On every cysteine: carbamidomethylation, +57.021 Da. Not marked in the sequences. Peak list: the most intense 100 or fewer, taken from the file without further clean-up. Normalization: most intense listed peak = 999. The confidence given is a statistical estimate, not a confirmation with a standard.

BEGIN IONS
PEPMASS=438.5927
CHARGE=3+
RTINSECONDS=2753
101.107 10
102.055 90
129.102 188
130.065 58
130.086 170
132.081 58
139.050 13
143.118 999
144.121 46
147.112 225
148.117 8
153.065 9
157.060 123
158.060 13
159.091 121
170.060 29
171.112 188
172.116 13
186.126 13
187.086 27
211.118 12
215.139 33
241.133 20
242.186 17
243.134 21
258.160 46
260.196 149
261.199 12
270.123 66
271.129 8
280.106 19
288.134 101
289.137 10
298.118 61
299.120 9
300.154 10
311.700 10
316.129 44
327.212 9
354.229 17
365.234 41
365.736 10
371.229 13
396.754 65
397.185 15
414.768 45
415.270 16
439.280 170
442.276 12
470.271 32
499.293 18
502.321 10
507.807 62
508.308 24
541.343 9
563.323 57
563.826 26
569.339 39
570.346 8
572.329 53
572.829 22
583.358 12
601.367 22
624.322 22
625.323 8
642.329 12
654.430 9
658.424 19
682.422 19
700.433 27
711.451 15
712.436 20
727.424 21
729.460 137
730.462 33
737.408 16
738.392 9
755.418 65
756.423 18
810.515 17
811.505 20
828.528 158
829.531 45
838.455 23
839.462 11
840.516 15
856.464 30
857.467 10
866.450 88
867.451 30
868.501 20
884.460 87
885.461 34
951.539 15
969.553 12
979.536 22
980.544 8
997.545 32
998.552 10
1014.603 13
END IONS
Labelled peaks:
mz,ion
147.112,y1
260.196,y2
658.424,y5
729.460,y6
365.234,y6^2
828.528,y7
414.768,y7^2
1014.603,y8
507.807,y8^2
572.329,y9^2
171.112,b2
300.154,b3
129.102,y1-18
130.086,y1-17
242.186,y2-18
711.451,y6-18
712.436,y6-17
810.515,y7-18
811.505,y7-17
499.293,y8-17^2
563.323,y9-18^2
143.118,a2
215.139,int LE-28
243.134,int LE
288.134,int EW-28
298.118,int EW-18
316.129,int EW
470.271,int AEIR
101.107,K immonium
102.055,E immonium
159.091,W immonium
144.121,a2 13C
148.117,y1 13C
172.116,b2 13C
261.199,y2 13C
289.137,int EW-28 13C
299.120,int EW-18 13C
365.736,y6^2 13C
415.270,y7^2 13C
508.308,y8^2 13C
563.826,y9-18^2 13C
572.829,y9^2 13C
730.462,y6 13C
829.531,y7 13C
Peptide call: GLEWVAEIRLK, 99%
Modifications: none
Chemical formula: C61H100N16O16
Intensity explained: 68%
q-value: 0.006
Observed mass: 1312.756 Da

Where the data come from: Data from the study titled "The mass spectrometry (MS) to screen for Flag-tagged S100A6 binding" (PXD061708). The sample under study is from Homo sapiens. Digest: trypsin. Instrument: Q Exactive, HCD.